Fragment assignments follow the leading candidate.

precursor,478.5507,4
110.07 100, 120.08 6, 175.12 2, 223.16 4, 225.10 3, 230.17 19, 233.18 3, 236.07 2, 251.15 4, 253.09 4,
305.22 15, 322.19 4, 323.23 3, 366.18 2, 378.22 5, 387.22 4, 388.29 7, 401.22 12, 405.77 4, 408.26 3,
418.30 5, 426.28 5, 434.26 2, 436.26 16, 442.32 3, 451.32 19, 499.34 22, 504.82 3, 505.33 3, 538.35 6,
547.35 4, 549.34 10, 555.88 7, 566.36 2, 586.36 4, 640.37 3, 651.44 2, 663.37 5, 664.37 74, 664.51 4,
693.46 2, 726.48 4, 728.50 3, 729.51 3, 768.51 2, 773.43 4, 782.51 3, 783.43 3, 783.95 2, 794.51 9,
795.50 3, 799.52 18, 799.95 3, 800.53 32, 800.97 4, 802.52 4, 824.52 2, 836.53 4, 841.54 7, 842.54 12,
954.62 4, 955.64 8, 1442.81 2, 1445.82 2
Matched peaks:
110.07 → imm. H
664.37 → b3
499.34 → y3++
451.32 → y1
436.26 → b1
305.22 → intact tag
401.22 → b4++
549.34 → b2
555.88 → y4++
253.09 → internal-DH
547.35 → internal-NK(tmtpro)
251.15 → internal-HL
223.16 → internal-HL-CO
408.26 → a1
225.10 → internal-DH-CO
442.32 → y2++
366.18 → internal-LDH
Call: (tmtpro)-MLDHLNK(tmtpro)K(tmtpro) (prob. 0.99)
Formula: C67[13C]21H150N16[15N]6O21S
Calculated mass: 1910.1593 Da
Matched intensity: 55%
Cleavages seen: 7 of 7
Protein: Liprin-alpha-3 (Ppfia3, P60469)
Position in protein: 983-990
Organism: Mus musculus
Order not fixed by the main ion series: none

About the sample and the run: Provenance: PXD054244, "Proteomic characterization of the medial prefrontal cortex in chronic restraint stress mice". The sample originates from Mus musculus. The sample: material: medial prefrontal cortex. Protease: trypsin. Instrument | Orbitrap Fusion Lumos.